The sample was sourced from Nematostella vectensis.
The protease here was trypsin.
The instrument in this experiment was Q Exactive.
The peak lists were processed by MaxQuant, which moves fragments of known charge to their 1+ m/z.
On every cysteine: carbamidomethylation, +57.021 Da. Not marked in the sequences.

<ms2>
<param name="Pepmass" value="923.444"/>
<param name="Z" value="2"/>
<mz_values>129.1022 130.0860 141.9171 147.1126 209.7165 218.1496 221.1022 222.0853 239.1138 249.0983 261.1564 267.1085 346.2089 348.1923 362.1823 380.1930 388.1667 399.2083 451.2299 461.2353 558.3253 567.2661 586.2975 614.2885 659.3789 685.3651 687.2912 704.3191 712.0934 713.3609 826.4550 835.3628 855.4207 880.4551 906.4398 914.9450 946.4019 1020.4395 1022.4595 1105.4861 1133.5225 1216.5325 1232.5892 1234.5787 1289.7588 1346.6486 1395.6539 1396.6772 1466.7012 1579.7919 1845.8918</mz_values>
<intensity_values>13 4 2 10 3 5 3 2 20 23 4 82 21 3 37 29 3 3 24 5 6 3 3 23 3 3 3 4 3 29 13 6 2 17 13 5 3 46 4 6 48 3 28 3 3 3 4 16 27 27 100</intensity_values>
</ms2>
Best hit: HEIAYVLGQMQDDGAAK
Probability: 99%
Calculated mass: 1844.8727 Da
Intensity explained: 68%
Bond coverage: 12 of 16
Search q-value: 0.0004
Source protein: Deoxyhypusine hydroxylase (NEMVEDRAFT_v1g167688, A7S8F4)
Location: 190-206
Taxon: Nematostella vectensis
Observed mass: 1844.873 Da
What each peak is: y1 +K = 147.1126, y2 +A = 218.1496, y4 +GA = 346.2089, y5 +D = 461.2353, y7 +QD = 704.3191, y8 +M = 835.3628, y10 +GQ = 1020.4395, y11 +L = 1133.5225, y11 2+ = 567.2661, y12 +V = 1232.5892, y13 +Y = 1395.6539, y14 +A = 1466.7012, b2 +HE = 267.1085, b3 +I = 380.1930, b4 +A = 451.2299, b5 +Y = 614.2885, b6 +V = 713.3609, y1-H2O = 129.1022, y1-NH3 = 130.0860, y7-NH3 = 687.2912, y9-NH3 = 946.4019, b2-H2O = 249.0983, b3-H2O = 362.1823, a2 = 239.1138, a5 = 586.2975, a6 = 685.3651, int(IAY) = 348.1923, int(QMQ) = 388.1667